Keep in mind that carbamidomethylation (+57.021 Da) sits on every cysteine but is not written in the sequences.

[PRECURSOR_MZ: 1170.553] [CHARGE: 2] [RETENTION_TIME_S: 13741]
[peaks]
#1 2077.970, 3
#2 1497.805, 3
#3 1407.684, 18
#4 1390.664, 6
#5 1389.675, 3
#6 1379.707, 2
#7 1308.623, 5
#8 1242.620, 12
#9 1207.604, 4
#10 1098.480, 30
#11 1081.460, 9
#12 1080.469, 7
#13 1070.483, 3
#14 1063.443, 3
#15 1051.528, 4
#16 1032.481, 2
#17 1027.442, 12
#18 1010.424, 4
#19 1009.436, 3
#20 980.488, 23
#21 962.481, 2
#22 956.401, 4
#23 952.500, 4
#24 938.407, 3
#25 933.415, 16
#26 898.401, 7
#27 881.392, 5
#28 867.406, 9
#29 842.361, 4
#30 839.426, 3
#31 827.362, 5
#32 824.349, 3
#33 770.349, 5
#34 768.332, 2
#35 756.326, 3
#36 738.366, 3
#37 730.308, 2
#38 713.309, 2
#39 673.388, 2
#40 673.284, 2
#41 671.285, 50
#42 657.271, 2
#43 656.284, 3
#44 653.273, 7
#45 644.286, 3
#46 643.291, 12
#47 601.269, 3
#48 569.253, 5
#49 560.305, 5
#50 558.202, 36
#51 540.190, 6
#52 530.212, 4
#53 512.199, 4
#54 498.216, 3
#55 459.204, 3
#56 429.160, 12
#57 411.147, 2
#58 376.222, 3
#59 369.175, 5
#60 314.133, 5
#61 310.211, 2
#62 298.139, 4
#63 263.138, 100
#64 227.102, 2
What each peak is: 263.138 = y2, 376.222 = y3, 933.415 = y8, 1032.481 = y9, 1242.620 = y11, 298.139 = b3, 498.216 = b5, 569.253 = b6, 656.284 = b7, 842.361 = b8, 956.401 = b9, 1027.442 = b10, 1098.480 = b11, 1308.623 = b13, 1407.684 = b14, 2077.970 = b20, 824.349 = b8-H2O, 1009.436 = b10-H2O, 1010.424 = b10-NH3, 1080.469 = b11-H2O, 1081.460 = b11-NH3, 1389.675 = b14-H2O, 1390.664 = b14-NH3, 1070.483 = a11, 227.102 = internal EP, 310.211 = internal PLV, 314.133 = internal PDT, 369.175 = internal PEAA, 429.160 = internal PDTD, 459.204 = internal TDEI, 558.202 = internal PDTDE, 671.285 = internal PDTDEI
Peptide matches:
1. AEPEAASWNAAPLVPDTDEIPF - 0.98
PTMs: none
Molecular formula: C106H154N24O36
Calculated mass: 2339.0958 Da
Order taken from the database: A1-P3, E4-A5, P12-L13, P15-E19, P21-F22

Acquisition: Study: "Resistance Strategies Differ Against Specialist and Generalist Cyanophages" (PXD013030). Peptides were generated by digestion with trypsin. Spectra were recorded on Q Exactive using HCD fragmentation.